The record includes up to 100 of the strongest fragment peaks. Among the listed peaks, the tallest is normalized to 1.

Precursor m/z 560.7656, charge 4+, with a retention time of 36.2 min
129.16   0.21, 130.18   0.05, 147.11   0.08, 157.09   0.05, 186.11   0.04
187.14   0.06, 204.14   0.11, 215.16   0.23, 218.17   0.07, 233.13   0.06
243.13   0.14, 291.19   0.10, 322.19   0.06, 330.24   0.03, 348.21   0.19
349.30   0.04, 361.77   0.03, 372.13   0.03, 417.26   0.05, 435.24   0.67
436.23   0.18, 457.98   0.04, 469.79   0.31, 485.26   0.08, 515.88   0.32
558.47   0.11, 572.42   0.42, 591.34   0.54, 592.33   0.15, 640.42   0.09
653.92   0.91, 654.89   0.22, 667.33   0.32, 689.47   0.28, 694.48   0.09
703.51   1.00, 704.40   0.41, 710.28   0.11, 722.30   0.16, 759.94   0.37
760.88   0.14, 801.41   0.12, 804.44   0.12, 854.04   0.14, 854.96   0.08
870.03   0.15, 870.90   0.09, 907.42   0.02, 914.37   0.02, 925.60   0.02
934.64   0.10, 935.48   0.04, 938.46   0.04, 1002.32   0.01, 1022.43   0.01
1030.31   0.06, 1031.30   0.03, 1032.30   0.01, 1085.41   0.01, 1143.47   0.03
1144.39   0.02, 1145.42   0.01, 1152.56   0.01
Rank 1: EELELEEVDLYRMNSQDK
Certainty: 90%
Elemental formula: C94H150N24O37S | Calculated mass: 2239.0314 Da | Precursor error: +0.8 ppm | Bonds covered: 3 of 17 | Species: Homo sapiens | Precursor neutral mass: 2239.033 Da
Interpreted peaks: 147.11 -> y1, 591.34 -> y5, 722.30 -> y6, 361.77 -> y6^2, 759.94 -> b12^2, 129.16 -> y1-H2O, 592.33 -> y5+i

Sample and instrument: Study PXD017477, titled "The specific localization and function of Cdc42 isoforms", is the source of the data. In terms of species, the sample is from Homo sapiens. Recorded for this sample: strain: HEK; material: cell lysate; extract: GFP-Trap immunoprecipitation, on-bead trypsin/LysC digest; time: 2 days after transfection. Digest: trypsin. Acquisition: HCD on Orbitrap Fusion. Fragments were measured at unit resolution, so match them within 0.5 m/z.